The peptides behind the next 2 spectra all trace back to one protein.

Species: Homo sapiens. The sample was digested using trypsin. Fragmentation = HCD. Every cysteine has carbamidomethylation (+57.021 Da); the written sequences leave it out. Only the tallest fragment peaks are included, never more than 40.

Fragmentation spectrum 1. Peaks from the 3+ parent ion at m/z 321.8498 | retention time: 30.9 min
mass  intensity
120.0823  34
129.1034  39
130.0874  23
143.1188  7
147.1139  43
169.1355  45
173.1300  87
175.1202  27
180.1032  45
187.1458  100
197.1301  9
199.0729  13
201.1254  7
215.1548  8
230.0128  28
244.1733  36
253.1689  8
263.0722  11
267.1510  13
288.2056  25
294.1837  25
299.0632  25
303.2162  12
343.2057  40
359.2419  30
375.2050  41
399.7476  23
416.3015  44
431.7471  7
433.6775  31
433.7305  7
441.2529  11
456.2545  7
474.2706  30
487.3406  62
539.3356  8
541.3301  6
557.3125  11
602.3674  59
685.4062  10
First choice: TLM[Oxidation]DALRK
Estimated confidence: 0.99
Runners-up: none
Matched peaks:
  129.1034 y1-H2O
  130.0874 y1-NH3
  147.1139 y1
  187.1458 a2
  197.1301 b2-H2O
  244.1733 y4(2+)
  303.2162 y2
  343.2057 y6-CH4SO(2+)
  375.2050 y6(2+)
  399.7476 y7-CH4SO(2+)
  416.3015 y3
  431.7471 y7(2+)
  487.3406 y4
  602.3674 y5
  685.4062 y6-CH4SO

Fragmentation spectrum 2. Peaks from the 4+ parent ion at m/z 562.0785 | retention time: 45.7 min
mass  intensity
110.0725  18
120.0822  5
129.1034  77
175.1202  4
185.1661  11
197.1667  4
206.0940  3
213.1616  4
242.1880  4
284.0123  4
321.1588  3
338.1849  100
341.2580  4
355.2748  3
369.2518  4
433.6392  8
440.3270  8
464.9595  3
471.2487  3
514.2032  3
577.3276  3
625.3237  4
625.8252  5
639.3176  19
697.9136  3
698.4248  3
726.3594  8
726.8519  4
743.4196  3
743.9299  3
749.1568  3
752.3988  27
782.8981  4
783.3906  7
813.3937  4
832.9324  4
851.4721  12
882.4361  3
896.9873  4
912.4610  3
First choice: LKLVKVLSDGGFHVLSVDYR
Estimated confidence: 0.99
Runners-up: none
Matched peaks:
  110.0725 immonium H
  120.0822 immonium F
  175.1202 y1
  185.1661 internal-LV-CO
  213.1616 internal-LV
  242.1880 b2
  321.1588 y2-NH3
  338.1849 y2
  341.2580 b6(2+)
  355.2748 b3
  440.3270 internal-LVKV
  625.3237 y11(2+)
  625.8252 y11(2+) isotope
  639.3176 y5
  697.9136 b13(2+)
  726.3594 y13(2+)
  752.3988 y6
  782.8981 y14(2+)
  851.4721 y7

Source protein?
Protein ABHD12B (ABHD12B, Q7Z5M8).

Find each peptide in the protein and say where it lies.
LKLVKVLSDGGFHVLSVDYR (158-177), TLMDALRK (271-278).

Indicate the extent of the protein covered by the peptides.
28 of 362 residues (8%).